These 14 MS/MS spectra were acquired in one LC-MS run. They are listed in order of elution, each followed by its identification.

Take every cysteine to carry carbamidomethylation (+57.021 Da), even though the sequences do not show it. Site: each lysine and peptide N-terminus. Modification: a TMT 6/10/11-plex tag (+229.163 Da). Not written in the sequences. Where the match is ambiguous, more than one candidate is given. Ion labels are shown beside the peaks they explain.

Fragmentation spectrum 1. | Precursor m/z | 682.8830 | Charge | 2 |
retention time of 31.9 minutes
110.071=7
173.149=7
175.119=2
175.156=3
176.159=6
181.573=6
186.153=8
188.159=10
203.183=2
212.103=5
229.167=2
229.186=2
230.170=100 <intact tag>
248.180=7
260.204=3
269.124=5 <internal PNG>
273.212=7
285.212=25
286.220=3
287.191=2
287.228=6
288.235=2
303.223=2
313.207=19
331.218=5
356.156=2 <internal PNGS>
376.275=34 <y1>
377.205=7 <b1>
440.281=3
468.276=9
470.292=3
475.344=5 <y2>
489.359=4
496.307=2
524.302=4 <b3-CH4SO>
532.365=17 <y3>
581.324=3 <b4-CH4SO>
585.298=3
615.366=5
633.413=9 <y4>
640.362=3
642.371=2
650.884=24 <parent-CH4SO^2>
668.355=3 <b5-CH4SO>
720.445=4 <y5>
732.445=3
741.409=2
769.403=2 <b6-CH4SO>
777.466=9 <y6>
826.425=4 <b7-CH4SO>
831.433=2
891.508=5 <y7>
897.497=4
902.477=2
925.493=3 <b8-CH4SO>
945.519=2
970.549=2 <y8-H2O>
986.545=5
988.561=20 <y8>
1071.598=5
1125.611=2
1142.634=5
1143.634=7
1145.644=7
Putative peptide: M(ox)PNGSTGVK, probability 99%
Modifications: oxidation on M1 | Stretches of unproven order: none

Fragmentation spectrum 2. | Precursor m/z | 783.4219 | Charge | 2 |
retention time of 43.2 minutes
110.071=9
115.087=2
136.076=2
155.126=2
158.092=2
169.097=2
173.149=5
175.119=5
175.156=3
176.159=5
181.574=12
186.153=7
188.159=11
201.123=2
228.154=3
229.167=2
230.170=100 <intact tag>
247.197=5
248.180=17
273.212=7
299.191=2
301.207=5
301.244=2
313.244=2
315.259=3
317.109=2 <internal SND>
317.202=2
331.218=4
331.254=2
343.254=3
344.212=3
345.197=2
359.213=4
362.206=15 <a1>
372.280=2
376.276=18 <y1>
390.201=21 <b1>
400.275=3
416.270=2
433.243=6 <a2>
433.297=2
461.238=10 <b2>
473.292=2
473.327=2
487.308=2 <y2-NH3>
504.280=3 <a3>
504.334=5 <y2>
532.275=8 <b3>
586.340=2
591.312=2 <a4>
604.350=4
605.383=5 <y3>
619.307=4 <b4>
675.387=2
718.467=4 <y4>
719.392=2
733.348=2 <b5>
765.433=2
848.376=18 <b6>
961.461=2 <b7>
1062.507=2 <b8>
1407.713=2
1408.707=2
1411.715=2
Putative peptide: CAASNDLTQK, probability 99%
Modifications: only the fixed ones | Stretches of unproven order: none

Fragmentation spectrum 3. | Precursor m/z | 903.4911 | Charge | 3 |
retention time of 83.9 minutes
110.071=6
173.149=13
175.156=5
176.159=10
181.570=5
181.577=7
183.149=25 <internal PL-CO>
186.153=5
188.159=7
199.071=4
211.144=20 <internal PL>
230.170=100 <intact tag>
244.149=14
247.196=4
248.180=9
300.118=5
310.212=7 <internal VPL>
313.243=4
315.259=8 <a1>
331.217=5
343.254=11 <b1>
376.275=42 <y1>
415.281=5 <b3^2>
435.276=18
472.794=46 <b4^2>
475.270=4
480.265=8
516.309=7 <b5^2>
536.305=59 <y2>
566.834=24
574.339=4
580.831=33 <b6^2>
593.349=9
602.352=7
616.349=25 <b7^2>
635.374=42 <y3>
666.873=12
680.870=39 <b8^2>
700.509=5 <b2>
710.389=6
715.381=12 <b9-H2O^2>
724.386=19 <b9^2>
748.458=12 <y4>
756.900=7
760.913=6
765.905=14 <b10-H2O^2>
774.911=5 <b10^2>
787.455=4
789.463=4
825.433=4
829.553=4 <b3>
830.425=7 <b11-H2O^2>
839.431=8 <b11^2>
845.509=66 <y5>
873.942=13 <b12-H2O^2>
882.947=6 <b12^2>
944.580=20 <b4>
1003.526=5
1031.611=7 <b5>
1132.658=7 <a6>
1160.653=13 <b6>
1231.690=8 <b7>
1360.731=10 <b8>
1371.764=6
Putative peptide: LKEDSEAESTESVPLVCK, probability 99%
Modifications: only the fixed ones | Stretches of unproven order: none

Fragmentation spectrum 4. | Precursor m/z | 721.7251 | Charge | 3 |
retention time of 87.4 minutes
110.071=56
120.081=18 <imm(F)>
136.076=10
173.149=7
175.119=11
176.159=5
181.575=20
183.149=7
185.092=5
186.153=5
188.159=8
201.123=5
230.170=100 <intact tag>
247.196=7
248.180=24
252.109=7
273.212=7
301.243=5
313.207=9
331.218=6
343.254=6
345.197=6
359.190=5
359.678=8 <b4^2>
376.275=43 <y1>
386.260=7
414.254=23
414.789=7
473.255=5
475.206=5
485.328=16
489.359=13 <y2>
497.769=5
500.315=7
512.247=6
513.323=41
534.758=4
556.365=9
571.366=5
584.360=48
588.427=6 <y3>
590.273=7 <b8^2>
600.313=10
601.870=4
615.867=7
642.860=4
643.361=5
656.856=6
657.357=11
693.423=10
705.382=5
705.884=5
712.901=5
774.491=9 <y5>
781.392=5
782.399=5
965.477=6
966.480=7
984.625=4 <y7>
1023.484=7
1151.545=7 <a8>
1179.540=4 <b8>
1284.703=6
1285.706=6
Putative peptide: RGCDEGFQPLGEVIK, probability 90%
Modifications: only the fixed ones | Stretches of unproven order: R1-D4, E5-Q8, P9-L10, G11-E12

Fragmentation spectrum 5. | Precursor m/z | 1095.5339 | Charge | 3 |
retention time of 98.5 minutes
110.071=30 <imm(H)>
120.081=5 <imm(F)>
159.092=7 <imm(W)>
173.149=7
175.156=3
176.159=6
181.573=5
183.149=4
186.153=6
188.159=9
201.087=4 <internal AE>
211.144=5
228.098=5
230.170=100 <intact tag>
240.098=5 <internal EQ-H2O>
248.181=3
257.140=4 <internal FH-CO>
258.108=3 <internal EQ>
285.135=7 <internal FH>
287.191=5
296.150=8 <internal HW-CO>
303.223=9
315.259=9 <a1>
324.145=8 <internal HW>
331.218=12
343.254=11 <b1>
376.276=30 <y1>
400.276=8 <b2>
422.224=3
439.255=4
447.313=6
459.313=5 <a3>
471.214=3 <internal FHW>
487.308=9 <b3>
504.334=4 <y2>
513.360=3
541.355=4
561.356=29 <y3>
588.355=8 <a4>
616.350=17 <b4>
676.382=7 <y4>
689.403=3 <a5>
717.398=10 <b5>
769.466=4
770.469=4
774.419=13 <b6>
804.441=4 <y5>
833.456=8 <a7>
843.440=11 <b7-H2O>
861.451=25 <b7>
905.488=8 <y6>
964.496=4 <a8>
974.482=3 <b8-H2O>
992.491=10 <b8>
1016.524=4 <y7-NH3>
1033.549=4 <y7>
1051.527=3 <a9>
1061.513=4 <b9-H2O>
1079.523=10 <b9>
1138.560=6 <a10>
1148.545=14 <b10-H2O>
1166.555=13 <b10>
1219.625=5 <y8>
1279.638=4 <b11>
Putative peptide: LGSETGSMSSISSAEQFHWQTQDGQK, probability 99%
Modifications: only the fixed ones | Stretches of unproven order: S12-H18

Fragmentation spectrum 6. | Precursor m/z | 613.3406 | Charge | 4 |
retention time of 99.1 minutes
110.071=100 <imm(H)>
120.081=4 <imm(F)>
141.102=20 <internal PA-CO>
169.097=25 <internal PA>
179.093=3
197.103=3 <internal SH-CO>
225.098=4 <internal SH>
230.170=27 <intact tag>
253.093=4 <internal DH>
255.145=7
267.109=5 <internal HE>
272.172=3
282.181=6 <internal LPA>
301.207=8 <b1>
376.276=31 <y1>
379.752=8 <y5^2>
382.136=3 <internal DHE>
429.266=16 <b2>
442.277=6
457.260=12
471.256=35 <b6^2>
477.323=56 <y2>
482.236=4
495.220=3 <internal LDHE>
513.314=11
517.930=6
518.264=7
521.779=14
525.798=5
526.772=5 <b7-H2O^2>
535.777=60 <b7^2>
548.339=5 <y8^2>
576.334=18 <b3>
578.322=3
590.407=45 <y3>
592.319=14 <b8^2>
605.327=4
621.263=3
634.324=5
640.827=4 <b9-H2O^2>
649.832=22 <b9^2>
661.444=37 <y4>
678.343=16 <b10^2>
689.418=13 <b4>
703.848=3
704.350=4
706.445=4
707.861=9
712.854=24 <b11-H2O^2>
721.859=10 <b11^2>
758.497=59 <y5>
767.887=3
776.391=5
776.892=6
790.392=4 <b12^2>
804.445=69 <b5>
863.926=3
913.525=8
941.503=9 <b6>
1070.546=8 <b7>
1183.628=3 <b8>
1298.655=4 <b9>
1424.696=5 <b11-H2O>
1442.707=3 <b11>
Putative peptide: AQFLDHEIDGSHLPALTK, probability 99%
Modifications: only the fixed ones | Stretches of unproven order: none

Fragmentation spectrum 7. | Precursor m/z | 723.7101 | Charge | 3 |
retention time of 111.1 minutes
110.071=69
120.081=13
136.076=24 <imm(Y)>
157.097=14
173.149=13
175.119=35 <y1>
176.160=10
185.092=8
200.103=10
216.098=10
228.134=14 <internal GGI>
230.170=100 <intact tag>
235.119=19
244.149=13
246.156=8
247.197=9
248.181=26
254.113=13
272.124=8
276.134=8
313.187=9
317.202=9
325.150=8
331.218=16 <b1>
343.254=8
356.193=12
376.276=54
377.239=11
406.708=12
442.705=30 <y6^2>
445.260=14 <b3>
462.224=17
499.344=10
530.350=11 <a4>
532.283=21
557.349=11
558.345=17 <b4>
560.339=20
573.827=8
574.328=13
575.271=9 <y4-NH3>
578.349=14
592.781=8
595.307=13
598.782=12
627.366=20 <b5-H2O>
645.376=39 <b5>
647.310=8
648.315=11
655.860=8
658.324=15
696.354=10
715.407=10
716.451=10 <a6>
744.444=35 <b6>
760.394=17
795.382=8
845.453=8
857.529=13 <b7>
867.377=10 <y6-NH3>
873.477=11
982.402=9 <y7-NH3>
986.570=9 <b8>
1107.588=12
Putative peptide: TGGISVLEALDYETCRR, probability 99%
Modifications: only the fixed ones | Stretches of unproven order: A9-D11, Y12-R16

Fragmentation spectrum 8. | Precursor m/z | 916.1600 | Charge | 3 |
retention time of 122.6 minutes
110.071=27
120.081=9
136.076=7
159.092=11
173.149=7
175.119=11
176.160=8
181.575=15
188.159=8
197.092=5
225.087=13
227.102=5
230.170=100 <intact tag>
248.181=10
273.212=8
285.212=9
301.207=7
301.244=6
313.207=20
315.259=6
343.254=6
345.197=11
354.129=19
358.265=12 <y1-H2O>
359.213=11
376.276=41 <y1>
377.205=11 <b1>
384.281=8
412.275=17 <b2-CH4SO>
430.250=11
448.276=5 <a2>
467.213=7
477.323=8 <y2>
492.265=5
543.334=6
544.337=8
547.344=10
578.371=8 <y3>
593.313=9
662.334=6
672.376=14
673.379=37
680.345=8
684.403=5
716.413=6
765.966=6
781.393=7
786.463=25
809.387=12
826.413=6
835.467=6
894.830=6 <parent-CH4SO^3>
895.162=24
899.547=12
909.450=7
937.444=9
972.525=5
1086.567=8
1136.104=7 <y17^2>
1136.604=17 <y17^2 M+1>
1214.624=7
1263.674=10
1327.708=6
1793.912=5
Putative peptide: M(ox)VPEEEQELRAQLEQLTTK, probability 90%
Modifications: oxidation on M1 | Stretches of unproven order: P3-L16

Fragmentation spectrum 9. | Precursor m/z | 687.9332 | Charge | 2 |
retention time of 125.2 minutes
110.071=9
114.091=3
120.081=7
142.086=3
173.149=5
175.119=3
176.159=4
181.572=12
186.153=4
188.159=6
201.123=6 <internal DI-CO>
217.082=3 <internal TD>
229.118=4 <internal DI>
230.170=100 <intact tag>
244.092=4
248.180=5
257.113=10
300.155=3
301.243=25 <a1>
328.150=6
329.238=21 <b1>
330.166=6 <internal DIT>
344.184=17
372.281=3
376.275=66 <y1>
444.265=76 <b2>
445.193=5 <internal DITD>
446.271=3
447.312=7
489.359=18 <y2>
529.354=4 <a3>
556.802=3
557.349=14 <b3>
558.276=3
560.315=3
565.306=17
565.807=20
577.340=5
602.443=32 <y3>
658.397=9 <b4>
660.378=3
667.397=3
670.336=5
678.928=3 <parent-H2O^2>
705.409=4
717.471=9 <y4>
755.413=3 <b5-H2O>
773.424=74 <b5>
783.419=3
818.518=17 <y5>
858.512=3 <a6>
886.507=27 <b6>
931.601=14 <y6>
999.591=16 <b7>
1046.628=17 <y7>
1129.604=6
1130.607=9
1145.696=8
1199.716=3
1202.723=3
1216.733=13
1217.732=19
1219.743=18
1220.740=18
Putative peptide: VDITDLIK, probability 99%
Modifications: only the fixed ones | Stretches of unproven order: none

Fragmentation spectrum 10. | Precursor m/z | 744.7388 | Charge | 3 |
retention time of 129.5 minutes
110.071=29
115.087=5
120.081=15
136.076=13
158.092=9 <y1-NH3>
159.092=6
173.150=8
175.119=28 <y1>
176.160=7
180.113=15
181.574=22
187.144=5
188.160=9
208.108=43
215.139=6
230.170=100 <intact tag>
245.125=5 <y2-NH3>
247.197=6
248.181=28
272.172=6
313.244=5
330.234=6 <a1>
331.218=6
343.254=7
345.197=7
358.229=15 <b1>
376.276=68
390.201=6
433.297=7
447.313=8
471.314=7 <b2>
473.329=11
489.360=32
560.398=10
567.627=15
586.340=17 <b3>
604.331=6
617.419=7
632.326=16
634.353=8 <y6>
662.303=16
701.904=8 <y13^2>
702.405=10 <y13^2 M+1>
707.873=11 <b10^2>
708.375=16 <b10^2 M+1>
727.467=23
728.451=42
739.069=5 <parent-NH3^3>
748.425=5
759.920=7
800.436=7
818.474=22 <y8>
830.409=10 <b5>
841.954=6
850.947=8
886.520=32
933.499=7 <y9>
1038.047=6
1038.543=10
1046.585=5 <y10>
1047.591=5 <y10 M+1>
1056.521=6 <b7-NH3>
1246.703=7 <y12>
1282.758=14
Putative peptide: QLDEDRSLLDALTLASSR, probability 99%
Modifications: only the fixed ones | Stretches of unproven order: E4-D5, S7-L8, A11-L12, T13-S17

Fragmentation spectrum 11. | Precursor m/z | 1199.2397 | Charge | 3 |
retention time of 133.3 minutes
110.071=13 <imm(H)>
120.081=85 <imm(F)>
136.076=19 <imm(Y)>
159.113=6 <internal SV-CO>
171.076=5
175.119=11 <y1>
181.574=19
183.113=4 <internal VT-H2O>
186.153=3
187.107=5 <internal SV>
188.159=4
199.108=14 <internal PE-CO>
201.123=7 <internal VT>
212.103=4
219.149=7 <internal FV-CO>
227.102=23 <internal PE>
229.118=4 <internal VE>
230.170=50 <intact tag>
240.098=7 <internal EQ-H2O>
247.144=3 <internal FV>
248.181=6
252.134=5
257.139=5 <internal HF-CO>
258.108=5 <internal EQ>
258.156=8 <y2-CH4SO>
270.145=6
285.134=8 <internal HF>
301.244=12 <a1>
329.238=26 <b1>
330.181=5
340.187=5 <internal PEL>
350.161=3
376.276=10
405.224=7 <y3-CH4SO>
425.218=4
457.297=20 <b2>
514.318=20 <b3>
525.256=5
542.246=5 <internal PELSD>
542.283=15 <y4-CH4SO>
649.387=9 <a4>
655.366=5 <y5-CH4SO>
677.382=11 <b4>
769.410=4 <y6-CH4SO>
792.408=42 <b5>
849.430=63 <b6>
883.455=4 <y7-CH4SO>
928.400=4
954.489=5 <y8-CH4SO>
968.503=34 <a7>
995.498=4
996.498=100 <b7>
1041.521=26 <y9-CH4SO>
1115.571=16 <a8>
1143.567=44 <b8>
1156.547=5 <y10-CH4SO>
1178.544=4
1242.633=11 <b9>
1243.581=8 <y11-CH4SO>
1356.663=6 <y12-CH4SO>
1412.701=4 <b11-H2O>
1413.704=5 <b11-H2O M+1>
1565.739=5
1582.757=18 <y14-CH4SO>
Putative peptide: VQGYDGFFVTSVEQYPELSDSANNIHFM(ox)R, probability 90%
Modifications: oxidation on M28 | Stretches of unproven order: T10-M28

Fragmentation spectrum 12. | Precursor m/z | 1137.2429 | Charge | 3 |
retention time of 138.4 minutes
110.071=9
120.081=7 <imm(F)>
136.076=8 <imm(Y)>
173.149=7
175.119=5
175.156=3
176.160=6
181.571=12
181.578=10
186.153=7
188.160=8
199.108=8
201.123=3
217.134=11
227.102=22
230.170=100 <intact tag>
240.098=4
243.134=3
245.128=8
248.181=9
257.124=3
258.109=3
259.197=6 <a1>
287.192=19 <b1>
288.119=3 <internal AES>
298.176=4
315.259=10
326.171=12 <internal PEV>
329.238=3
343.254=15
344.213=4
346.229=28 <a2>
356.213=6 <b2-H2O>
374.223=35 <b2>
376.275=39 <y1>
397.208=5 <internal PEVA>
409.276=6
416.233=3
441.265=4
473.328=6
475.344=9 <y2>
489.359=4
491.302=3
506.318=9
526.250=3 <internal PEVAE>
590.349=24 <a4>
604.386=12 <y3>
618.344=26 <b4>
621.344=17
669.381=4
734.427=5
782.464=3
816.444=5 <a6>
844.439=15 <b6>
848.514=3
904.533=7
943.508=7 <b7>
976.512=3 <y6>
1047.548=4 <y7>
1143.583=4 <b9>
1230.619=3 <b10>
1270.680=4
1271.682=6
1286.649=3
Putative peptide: GSPFPEVAESVQQELESYRAQEDEVK, probability 90%
Modifications: only the fixed ones | Stretches of unproven order: P3-F4, P5-E6, A8-E9, V11-R19, Q21-D23
Probably mixed in: LYDILGVPPGASENELK/2 at m/z 1137.14, with 489.359 [y2], 506.318 [b2], 621.344 [b3], 734.427 [b4], 904.533 [b6], 1270.680 [y10]

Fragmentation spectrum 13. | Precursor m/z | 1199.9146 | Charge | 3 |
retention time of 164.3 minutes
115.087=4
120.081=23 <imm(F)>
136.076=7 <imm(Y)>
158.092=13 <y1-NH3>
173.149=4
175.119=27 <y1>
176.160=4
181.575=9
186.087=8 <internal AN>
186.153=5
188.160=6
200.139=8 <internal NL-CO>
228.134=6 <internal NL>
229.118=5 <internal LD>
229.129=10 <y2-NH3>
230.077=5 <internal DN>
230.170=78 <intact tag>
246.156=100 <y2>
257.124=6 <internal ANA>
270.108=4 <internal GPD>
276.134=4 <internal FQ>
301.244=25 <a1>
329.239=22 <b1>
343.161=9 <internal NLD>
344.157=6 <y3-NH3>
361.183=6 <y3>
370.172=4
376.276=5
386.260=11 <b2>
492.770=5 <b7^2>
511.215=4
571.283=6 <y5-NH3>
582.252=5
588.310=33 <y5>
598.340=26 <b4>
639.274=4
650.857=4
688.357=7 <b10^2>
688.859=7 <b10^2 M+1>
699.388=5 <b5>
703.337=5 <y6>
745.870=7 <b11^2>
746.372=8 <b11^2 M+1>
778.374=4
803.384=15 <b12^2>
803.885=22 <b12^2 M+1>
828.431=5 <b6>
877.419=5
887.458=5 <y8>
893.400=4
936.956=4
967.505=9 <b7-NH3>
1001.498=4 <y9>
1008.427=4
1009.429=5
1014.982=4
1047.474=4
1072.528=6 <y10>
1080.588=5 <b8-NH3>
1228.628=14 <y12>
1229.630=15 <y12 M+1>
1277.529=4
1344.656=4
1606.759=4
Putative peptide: VGPDTERIYDDDFFQNLDGVANALDNIDAR, probability 99%
Modifications: only the fixed ones | Stretches of unproven order: P3-D4, I8-D10, F13-D18, G19-V20, A23-L24, N26-I27

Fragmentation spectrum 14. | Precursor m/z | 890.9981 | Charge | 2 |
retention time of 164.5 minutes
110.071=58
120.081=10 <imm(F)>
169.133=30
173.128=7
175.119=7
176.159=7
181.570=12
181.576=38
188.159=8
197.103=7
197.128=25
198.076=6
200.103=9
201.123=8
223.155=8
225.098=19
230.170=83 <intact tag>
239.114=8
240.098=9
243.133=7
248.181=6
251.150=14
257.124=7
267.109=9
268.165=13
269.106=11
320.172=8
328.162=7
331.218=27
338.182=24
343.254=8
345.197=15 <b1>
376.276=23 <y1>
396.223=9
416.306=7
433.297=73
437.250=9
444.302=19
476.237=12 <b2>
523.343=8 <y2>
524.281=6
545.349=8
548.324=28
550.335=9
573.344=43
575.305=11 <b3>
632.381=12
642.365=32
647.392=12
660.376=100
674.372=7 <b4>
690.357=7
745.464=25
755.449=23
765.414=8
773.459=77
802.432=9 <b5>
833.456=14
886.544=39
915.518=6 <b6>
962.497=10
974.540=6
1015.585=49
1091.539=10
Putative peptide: DMVVQLIDDFK, probability 90%
Modifications: only the fixed ones | Stretches of unproven order: I7-D9

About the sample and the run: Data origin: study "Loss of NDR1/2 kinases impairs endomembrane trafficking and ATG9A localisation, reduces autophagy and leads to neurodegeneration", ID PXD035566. The sample is from Mus musculus. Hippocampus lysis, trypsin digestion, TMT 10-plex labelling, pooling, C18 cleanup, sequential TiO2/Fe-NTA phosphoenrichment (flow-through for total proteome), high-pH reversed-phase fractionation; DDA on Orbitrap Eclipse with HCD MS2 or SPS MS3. Recorded for this sample: strain: C57BL/6J background; material: hippocampus; time: postnatal day 20; extract: total proteome (phospho-enrichment flow-through), high-pH reversed-phase fraction; tmt mix: 5 control and 5 Ndr1/2 double knockout hippocampi; fraction: high-pH fraction 4. The digest was prepared with trypsin. Fragmentation was carried out by HCD, with Orbitrap Eclipse as the instrument.